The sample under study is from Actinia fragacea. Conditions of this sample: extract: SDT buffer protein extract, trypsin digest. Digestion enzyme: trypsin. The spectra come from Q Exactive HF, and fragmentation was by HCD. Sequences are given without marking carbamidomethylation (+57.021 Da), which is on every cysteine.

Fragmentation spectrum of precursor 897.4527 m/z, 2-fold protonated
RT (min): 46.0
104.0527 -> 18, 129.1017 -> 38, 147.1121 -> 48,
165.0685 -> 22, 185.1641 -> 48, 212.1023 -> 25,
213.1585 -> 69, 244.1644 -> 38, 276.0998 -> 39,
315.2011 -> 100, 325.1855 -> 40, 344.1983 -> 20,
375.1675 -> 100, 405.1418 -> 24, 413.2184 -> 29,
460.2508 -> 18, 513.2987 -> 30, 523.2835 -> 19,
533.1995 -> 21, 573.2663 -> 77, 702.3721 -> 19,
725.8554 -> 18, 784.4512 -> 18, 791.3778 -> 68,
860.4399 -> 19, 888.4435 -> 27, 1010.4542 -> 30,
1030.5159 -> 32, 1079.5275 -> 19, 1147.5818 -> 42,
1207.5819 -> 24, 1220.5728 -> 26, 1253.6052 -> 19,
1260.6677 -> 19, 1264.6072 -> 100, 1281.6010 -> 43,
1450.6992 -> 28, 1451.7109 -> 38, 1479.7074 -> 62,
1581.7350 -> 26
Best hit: VIMSVGGATGDGTLPTPAK with a sodium ion in place of a proton (+21.982 Da) (unlocalised)
Confidence: 0.90
Source protein: chitinase (LOC116307000, A0A6P8J0J2)
Location: 120-138
Neutral mass: 1792.891 Da
Identified fragments: 104.05 (immonium M), 129.10 (y1-H2O), 147.11 (y1), 185.16 (a2), 213.16 (b2), 315.20 (y3), 344.20 (b3), 375.17 (internal MSVG), 413.22 (b4-H2O), 513.30 (y5), 725.86 (y16++), 784.45 (y8), 791.38 (y17++), 888.44 (prec-H2O++), 1010.45 (b11), 1079.53 (y11), 1207.58 (y13), 1253.61 (a14), 1264.61 (y14), 1281.60 (b14), 1450.70 (y16), 1451.71 (a16), 1479.71 (b16), 1581.74 (y17)